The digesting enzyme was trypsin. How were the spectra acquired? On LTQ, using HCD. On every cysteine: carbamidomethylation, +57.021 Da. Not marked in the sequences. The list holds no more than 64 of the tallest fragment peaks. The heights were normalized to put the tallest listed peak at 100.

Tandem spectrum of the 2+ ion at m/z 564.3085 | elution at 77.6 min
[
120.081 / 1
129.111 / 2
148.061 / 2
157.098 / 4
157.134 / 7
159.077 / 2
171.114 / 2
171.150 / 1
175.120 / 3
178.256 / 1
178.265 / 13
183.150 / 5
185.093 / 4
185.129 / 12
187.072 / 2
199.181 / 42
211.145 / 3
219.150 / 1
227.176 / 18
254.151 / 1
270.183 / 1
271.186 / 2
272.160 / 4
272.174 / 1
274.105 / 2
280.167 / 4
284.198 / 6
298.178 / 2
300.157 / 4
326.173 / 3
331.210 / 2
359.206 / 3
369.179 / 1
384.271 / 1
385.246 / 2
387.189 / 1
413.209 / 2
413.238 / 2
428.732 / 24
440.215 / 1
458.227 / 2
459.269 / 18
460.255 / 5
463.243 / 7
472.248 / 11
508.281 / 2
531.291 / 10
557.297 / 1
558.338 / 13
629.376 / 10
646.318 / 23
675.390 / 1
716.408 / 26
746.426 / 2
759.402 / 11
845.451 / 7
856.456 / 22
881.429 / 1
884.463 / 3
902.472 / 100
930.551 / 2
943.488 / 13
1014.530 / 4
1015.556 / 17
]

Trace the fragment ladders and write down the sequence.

The precursor at m/z 564.3085, charge 2+, has a neutral mass of 1126.602 Da.

y ions: C-terminus first, starting mass water plus a proton (19.018):
y1 175.120: +156.102 = R
y2 272.174: +97.054 = P
y3 359.206: +87.032 = S
y4 460.255: +101.049 = T
y5 531.291: +71.036 = A
y6 646.318: +115.027 = D
y7 759.402: +113.084 = L/I
y9 943.488: +184.086 = a gap that could be P + S
y10 1014.530: +71.042 = A
Remaining mass between the last y ion and MH+: 113.08 = L/I

b series read N-terminus first; origin at a proton (1.007):
b2 185.129: +184.122 = a gap that could be A + L/I
b3 272.160: +87.031 = S

Joining the ladders at b 272.160 and y 759.402: 97.05 = P

For the matched peptide, LASPLDATSPR, the calculated mass is 1126.598 Da. Caveat: nothing in these steps tells L from I.

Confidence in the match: very strong
Peak annotations: 157.134 [a2] | 175.120 [y1] | 185.129 [b2] | 254.151 [b3-H2O] | 272.160 [b3] | 272.174 [y2] | 280.167 [int(SPL-H2O)] | 298.178 [int(SPL)] | 300.157 [int(LDA)] | 326.173 [int(PLD)] | 359.206 [y3] | 413.209 [int(SPLD)] | 428.732 [y8^2+] | 460.255 [y4] | 463.243 [y9-H2O^2+] | 472.248 [y9^2+] | 531.291 [y5] | 646.318 [y6] | 759.402 [y7] | 943.488 [y9] | 1014.530 [y10]
Probable co-eluting peptide: ILGESAVGAGVR (2+), giving 227.176 [b2] | 284.198 [b3] | 331.210 [y3] | 413.238 [b4] | 459.269 [y5] | 558.338 [y6] | 629.376 [y7] | 716.408 [y8] | 845.451 [y9] | 902.472 [y10] | 1015.556 [y11]